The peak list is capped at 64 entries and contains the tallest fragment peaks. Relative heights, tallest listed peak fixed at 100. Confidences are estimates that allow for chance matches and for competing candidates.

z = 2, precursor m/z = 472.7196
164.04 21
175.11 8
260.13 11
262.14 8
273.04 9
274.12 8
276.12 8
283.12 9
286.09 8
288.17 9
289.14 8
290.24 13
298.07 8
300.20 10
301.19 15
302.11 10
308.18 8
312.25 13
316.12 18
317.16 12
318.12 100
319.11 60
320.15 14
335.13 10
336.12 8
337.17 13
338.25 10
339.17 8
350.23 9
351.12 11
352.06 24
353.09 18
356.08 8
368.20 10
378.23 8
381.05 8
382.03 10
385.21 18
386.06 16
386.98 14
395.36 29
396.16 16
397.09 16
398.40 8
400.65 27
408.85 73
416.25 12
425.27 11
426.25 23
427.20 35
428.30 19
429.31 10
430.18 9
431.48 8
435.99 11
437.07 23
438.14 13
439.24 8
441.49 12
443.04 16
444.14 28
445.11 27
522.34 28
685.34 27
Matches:
1. GAMYLM(ox)SR, 95%
Modifications: oxidation on M6
Elemental formula: C39H65N11O12S2
Calculated monoisotopic mass: 943.4256 Da
Precursor error: -1.0 ppm
Intensity explained: 14%
Cleavages seen: 5 of 7
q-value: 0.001
Measured neutral mass: 943.425 Da
Residues whose order the peaks leave open: G1-A2, L5-M6
Fragment ions:
  175.11 y1
  260.13 b3
  262.14 y2
  408.85 y6++
  522.34 y4
  685.34 y5

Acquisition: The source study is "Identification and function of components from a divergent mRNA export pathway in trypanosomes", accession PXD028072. Source organism: Trypanosoma cruzi Dm28c. Conditions of this sample: strain: Dm28c; treatment: pull-down bait TceIF4AIII. Protease used: trypsin. Instrument of acquisition: LTQ Orbitrap XL ETD. The fragment scans are low resolution (about ±0.5 m/z).